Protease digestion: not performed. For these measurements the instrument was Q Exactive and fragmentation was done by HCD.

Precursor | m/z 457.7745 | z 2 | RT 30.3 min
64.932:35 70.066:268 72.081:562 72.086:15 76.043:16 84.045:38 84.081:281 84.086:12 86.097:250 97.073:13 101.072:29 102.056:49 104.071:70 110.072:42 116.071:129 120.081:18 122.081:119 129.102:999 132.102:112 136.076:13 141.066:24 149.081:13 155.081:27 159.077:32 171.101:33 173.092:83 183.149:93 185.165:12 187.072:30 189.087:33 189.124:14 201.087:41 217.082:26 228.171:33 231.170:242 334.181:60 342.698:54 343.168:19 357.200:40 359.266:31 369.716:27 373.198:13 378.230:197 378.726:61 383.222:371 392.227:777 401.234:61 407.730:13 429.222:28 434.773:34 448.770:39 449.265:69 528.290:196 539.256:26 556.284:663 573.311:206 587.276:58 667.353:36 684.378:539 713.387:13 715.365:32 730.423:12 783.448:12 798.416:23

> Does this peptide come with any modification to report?
The answer is no.

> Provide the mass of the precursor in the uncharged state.
Using (m/z − 1.00728) × 2, the mass is 913.534 Da.

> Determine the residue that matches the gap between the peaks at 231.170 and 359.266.
The spacing comes out at 128.096. That corresponds to lysine (K), residue mass 128.095.

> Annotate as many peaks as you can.
- 132.102: y1
- 231.170: y2
- 359.266: y3
- 556.284: b5
- 684.378: b6
- 783.448: b7
- 392.227: b7^2+
- 539.256: b5-NH3
- 667.353: b6-NH3
- 334.181: b6-NH3^2+
- 383.222: b7-H2O^2+
- 528.290: a5
- 448.770: prec-H2O^2+
- 449.265: prec-NH3^2+
- 159.077: int EG-CO
- 187.072: int EG
- 228.171: int VK
- 72.081: imm(V)
- 84.045: imm(E-H2O)
- 84.081: imm(K-NH3)
- 86.097: imm(L/I)
- 102.056: imm(E)

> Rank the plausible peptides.
REGNVKVL
Confidence: 95%

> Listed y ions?
y1, y2 and y3.